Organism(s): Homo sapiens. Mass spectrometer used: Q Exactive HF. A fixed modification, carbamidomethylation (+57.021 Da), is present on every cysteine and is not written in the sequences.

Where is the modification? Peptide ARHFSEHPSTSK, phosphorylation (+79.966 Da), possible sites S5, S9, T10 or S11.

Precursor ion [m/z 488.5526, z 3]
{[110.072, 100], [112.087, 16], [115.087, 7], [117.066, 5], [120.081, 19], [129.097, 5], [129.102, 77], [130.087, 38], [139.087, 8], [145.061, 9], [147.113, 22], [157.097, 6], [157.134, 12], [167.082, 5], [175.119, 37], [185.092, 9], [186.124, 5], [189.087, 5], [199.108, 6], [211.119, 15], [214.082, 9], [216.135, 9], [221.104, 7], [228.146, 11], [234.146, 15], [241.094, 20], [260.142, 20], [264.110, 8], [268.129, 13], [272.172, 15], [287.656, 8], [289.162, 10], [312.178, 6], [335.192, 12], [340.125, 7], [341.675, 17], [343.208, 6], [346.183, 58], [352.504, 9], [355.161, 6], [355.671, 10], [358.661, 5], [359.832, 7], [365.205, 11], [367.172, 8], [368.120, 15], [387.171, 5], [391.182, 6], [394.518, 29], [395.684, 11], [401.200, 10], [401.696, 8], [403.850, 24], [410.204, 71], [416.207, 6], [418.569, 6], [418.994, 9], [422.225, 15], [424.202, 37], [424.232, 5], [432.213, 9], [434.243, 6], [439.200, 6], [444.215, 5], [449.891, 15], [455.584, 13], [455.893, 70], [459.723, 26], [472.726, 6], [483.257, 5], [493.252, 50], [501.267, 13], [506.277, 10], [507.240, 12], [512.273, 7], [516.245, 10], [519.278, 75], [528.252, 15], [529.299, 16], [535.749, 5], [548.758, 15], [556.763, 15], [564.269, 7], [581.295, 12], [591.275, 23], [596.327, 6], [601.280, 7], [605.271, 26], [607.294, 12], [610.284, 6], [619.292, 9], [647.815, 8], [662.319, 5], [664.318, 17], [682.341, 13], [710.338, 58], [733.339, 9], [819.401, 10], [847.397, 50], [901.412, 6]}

Looking at y(5) 2+ at 260.142, y(4) at 422.225 and y(5) at 519.278, the match is with S5, not with S9. y(5) 2+ at 260.142, y(4) at 422.225 and y(5) at 519.278 can be explained by S5 but not by T10. Compatible with y(5) 2+ at 260.142, y(4) at 422.225 and y(5) at 519.278: S5. Not compatible: S11. Position of the modification: S5. Written out: ARHFS(ph)EHPSTSK.

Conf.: high
Assignments:
| m/z | ion |
|---|---|
| 147.113 | y(1) |
| 234.146 | y(2) |
| 335.192 | y(3) |
| 422.225 | y(4) |
| 519.278 | y(5) |
| 260.142 | y(5) 2+ |
| 228.146 | b(2) |
| 365.205 | b(3) |
| 512.273 | b(4) |
| 129.102 | y(1)-H2O |
| 130.087 | y(1)-NH3 |
| 216.135 | y(2)-H2O |
| 501.267 | y(5)-H2O |
| 647.815 | y(11)-H3PO4 2+ |
| 211.119 | b(2)-NH3 |
| 581.295 | b(5)-H3PO4 |
| 710.338 | b(6)-H3PO4 |
| 355.671 | b(6)-H3PO4 2+ |
| 847.397 | b(7)-H3PO4 |
| 424.202 | b(7)-H3PO4 2+ |
| 472.726 | b(8)-H3PO4 2+ |
| 516.245 | b(9)-H3PO4 2+ |
| 610.284 | b(11)-H3PO4 2+ |
| 455.893 | precursor-H3PO4 3+ |
| 110.072 | H immonium |
| 112.087 | R-NH3 immonium |
| 120.081 | F immonium |